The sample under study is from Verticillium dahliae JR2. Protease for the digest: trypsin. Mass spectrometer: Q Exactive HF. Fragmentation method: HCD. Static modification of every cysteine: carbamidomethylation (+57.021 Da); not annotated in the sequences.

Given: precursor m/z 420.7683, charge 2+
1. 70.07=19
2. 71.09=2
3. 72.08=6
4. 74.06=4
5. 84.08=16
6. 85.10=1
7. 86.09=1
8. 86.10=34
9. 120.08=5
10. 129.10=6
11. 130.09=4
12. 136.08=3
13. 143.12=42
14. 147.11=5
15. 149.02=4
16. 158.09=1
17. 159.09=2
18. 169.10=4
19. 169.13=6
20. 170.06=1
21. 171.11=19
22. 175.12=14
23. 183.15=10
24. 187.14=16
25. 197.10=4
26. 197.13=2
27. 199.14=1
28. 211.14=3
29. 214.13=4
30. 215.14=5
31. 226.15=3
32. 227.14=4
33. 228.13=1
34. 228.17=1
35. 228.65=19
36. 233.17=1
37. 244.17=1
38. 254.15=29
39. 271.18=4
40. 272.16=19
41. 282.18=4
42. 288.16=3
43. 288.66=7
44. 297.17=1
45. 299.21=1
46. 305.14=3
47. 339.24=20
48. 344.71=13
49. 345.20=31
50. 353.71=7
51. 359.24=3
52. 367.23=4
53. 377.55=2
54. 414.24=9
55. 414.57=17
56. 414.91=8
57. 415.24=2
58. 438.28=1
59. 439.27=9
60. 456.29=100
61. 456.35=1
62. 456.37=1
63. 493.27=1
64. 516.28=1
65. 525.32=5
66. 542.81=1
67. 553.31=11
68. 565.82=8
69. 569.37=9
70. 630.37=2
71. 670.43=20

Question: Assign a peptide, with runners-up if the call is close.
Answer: GLTIPALR
Assignment confidence: 0.99

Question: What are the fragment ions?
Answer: y1+ at 175.12, y3+ at 359.24, y4+ at 456.29, y4++ at 228.65, y5+ at 569.37, y6+ at 670.43, b2+ at 171.11, b3+ at 272.16, y1-NH3+ at 158.09, y2-NH3+ at 271.18, y4-H2O+ at 438.28, y4-NH3+ at 439.27, b3-H2O+ at 254.15, b4-H2O+ at 367.23, a2+ at 143.12, a3+ at 244.17, internal PA at 169.10, internal IP-CO at 183.15, internal LT-CO at 187.14, internal LT-H2O at 197.13, internal IP at 211.14, internal LT at 215.14, internal IPA at 282.18, imm P at 70.07, imm T at 74.06, imm L/I at 86.10